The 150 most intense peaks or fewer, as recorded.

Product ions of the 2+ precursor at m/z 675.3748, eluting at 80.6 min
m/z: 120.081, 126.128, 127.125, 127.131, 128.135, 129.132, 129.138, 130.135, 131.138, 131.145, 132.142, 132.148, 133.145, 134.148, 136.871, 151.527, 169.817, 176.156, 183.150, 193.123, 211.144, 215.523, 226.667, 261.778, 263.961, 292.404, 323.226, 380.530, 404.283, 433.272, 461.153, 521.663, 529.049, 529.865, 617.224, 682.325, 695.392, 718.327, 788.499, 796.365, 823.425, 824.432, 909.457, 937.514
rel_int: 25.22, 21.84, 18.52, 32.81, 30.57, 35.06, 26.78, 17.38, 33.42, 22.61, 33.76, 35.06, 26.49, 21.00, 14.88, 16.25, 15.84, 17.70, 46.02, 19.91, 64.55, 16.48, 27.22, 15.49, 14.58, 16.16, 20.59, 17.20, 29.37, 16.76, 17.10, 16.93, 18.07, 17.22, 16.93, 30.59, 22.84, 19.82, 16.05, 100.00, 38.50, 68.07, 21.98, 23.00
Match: [TMTpro]-VC[Methylthio]ENIPIVL, strong, 95%
Theoretical neutral mass: 1348.7419 Da | Backbone bonds with an ion: 4 of 8 | Protein's organism: Homo sapiens | Order taken from the database: C2-E3, P6-L9
Peak labels: 796.365 = b4, 129.132 = reporter, 132.148 = reporter, 132.142 = reporter, 131.138 = reporter, 127.131 = reporter, 682.325 = b3, 128.135 = reporter, 404.283 = b1, 129.138 = reporter, 133.145 = reporter, 131.145 = reporter, 909.457 = b5, 126.128 = reporter, 134.148 = reporter, 127.125 = reporter, 130.135 = reporter

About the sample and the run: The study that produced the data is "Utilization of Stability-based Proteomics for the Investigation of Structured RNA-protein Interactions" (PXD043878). The sample is from Homo sapiens. Sample details: strain: LNCaP; material: nuclear lysate. Digestion of the proteins employed trypsin. Acquisition details: instrument Orbitrap Exploris 480, fragmentation HCD.